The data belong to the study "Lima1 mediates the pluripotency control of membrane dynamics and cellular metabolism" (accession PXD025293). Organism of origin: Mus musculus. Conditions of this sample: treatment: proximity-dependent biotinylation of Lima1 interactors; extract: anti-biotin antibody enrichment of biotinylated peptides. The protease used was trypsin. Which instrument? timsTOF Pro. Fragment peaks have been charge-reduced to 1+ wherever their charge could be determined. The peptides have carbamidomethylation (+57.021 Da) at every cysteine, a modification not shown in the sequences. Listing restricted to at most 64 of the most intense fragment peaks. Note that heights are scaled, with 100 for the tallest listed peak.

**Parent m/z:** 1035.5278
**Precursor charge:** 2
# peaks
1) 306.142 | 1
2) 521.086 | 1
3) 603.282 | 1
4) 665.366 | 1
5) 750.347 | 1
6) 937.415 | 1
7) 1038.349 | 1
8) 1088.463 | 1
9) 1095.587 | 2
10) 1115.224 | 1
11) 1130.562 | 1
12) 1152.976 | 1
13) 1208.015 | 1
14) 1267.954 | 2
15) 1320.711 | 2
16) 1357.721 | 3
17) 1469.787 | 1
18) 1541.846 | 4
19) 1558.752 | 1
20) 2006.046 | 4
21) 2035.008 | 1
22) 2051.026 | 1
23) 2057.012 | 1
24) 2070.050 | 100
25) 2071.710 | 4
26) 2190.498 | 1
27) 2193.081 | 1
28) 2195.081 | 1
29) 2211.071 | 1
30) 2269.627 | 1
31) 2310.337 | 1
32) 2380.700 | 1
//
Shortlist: {"GLGM(ox)EVFPVDFIYRPWK": "low"}
Assigned peaks:
603.28 → b6
750.35 → b7
1320.71 → y10
2070.05 → precursor